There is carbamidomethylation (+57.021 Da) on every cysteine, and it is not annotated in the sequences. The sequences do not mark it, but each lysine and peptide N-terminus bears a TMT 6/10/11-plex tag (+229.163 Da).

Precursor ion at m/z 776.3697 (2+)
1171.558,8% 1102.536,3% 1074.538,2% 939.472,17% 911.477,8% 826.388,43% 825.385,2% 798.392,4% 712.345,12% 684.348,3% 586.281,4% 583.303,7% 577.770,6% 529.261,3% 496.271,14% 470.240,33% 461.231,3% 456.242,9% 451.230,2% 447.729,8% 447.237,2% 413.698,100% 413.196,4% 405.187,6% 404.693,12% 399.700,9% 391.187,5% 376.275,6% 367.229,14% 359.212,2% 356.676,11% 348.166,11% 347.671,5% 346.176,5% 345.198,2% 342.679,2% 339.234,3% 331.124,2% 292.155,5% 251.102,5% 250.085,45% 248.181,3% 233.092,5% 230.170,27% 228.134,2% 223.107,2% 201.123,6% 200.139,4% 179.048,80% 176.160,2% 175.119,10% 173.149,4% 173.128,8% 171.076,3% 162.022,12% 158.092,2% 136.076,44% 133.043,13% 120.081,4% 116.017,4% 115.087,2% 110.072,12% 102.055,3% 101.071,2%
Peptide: HESENLYSIAC 99%
Modifications: only the fixed ones | Theoretical neutral mass: 1550.7238 Da | Precursor error: +0.7 ppm | Matched intensity: 79% | Bond coverage: 9 of 10 | Species: Homo sapiens | Specificity: one end was not made by the enzyme | Order not fixed by the main ion series: S8-I9
Peak labels: 413.698 b5 2+, 179.048 y1, 250.085 y2, 136.076 Imm-Y, 826.388 b5, 470.240 b6 2+, 230.170 intact tag, 939.472 b6, 496.271 b2, 367.229 b1, 133.043 Imm-C(cam), 712.345 b4, 404.693 b5-H2O 2+, 110.072 Imm-H, 173.128 int. SI-CO, 1171.558 b8-H2O, 911.477 a6, 583.303 b3, 201.123 int. SI, 405.187 b5-NH3 2+, 251.102 int. YS, 233.092 int. YS-H2O, 586.281 b8-H2O 2+, 798.392 a5, 200.139 int. NL-CO, 339.234 a1, 1102.536 b7, 461.231 b6-H2O 2+, 684.348 a4, 102.055 Imm-E, 331.124 int. SEN, 223.107 int. YS-CO, 228.134 int. NL, 1074.538 a7

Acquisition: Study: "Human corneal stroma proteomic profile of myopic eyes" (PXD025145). Species of origin: Homo sapiens. Digest: trypsin. Instrument = Q Exactive; fragmentation = HCD.